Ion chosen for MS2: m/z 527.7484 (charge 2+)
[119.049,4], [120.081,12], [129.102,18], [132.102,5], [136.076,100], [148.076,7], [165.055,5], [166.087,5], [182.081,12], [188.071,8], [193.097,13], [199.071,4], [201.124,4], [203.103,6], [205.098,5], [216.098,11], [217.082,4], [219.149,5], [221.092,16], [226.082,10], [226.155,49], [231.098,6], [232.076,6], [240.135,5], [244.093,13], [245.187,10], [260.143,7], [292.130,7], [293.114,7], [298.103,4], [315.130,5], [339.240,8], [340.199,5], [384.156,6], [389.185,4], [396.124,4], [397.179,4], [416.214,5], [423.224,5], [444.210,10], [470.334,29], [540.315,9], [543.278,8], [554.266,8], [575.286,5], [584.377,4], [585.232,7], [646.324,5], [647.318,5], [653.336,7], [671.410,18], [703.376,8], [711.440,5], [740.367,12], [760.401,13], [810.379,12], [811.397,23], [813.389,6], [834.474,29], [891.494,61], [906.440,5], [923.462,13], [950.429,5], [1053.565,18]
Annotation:
* 120.081 = F immonium
* 148.076 = y_1-H2O
* 166.087 = y_1
* 216.098 = a_2
* 226.082 = b_2-H2O
* 244.093 = b_2
* 298.103 = b_3-NH3
* 315.130 = b_3
* 384.156 = b_4-H2O
* 423.224 = y_3
* 554.266 = y_4
* 653.336 = y_5
* 740.367 = y_6
* 811.397 = y_7
Rank 1: NEASVMKEF (near certain, 99%)
Mods: none
Theoretical neutral mass: 1053.4801 Da
Precursor error: +2.0 ppm
Protein: Insulin-like growth factor 1 receptor (IGF1R, P08069)
Probable second peptide in the scan: YGYSNPKIL (2+), giving y_1 132.102, b_2 221.092, y_2 245.187, y_4 470.334, y_5 584.377, b_5 585.232, y_6 671.410, b_7 810.379, y_7 834.474, y_8 891.494, b_8 923.462

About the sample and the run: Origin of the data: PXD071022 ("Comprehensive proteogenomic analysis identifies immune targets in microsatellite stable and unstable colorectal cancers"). Species of origin: Homo sapiens. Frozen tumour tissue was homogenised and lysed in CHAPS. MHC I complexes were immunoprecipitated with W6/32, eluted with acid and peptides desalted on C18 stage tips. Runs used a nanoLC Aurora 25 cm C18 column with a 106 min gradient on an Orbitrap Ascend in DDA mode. Conditions of this sample: material: primary tumor tissue (large intestine); clinical group: colorectal adenocarcinoma; extract: HLA class I peptides (W6/32 immunoprecipitation). Protease digestion: not performed. MS used: Orbitrap Ascend.